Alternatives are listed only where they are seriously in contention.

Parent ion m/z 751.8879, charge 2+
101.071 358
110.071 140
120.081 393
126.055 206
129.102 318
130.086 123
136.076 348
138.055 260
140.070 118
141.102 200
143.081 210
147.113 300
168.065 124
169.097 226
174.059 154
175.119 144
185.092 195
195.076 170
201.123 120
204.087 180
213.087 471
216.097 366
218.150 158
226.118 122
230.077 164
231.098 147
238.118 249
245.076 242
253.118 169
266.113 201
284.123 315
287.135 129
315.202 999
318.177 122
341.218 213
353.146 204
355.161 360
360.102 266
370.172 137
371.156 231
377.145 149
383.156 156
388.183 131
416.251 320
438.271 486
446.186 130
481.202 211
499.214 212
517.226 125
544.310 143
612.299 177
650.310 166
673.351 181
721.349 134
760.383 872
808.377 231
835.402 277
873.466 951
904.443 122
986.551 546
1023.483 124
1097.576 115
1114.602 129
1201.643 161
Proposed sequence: ETASQIISEQTPAK (0.99)
Modified residues: none; Molecular formula: C63H107N17O25; Theoretical neutral mass: 1501.7624 Da; Precursor mass error: -0.8 ppm; Stretches of unproven order: E1-T2
Fragment assignments:
imm. Q 101.07
y1-H2O 129.10
y1-NH3 130.09
int PA-CO 141.10
y1 147.11
int PA 169.10
y2-NH3 201.12
b2-H2O 213.09
int SQ 216.10
y2 218.15
b2 231.10
b3-H2O 284.12
int ASQ 287.14
y3 315.20
b4-H2O 371.16
int TASQ 388.18
y4 416.25
int SEQT 446.19
b5-H2O 499.21
b5 517.23
y5 544.31
b6-H2O 612.30
y6 673.35
y7 760.38
y8 873.47
y9 986.55
y10-NH3 1097.58
y10 1114.60
y11 1201.64

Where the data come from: Source organism: Drosophila melanogaster. The peptides result from digestion with trypsin. MS/MS on Q Exactive, fragmentation by HCD.